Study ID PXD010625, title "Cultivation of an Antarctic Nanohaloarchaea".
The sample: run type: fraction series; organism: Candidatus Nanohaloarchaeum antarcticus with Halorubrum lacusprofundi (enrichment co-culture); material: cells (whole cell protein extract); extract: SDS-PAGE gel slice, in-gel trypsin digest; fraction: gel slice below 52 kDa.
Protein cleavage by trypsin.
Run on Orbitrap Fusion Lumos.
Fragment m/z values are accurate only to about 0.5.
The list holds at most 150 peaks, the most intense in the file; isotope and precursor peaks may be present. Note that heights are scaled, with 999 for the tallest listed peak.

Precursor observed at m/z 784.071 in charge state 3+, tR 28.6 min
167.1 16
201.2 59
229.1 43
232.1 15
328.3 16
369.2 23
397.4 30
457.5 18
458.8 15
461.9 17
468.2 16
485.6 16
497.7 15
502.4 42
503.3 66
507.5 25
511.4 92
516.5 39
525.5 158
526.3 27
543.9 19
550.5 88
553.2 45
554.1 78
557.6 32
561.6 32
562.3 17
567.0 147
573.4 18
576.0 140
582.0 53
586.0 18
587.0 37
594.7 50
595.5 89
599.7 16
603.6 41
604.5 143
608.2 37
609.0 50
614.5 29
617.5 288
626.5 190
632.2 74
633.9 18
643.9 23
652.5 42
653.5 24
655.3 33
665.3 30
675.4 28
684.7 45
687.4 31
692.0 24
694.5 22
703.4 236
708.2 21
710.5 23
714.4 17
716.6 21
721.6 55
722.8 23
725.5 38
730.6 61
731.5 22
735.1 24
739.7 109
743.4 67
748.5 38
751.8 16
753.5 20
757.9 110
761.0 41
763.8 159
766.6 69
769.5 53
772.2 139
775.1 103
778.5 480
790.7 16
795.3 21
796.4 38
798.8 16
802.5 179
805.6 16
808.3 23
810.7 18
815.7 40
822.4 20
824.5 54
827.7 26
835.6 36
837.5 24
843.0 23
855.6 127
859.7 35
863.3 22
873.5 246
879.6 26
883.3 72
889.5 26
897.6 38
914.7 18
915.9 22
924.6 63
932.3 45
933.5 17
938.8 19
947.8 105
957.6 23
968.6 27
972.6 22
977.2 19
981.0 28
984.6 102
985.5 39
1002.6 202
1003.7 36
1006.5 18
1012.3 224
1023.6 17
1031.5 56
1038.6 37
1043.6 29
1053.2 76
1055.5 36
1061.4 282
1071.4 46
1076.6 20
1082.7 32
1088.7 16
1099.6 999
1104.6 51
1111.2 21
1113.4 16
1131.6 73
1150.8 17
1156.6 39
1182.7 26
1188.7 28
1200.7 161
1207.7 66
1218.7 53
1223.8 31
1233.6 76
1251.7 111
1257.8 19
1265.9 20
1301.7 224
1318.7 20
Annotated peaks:
201.2  a2
229.1  b2
503.3  y4
525.5  b8^2
550.5  y10^2
576.0  b9^2
617.5  b10-H2O^2
626.5  b10^2
703.4  y6
739.7  b12^2 or y13-H2O^2
775.1  b13^2
778.5  precursor-H2O^3
802.5  y7
837.5  b7-H2O
855.6  b7
873.5  y8
947.8  y16^2
981.0  b17^2
984.6  y9-H2O
985.5  y9-H2O 13C
1002.6  y9
1003.7  y9 13C
1012.3  y17^2
1061.4  y18^2
1099.6  y10
1200.7  y11
1251.7  b10
1301.7  y12
Ranked matches:
1) EVVEERLH(+57.02)TTPEAVAELNTR [probable]
Modifications: carbamidomethylation on H8
Calculated monoisotopic mass: 2349.1925 Da
Explained intensity: 53%
Bond coverage: 13 of 19
Order taken from the database: E1-V2, E5-L7, A15-E16, N18-R20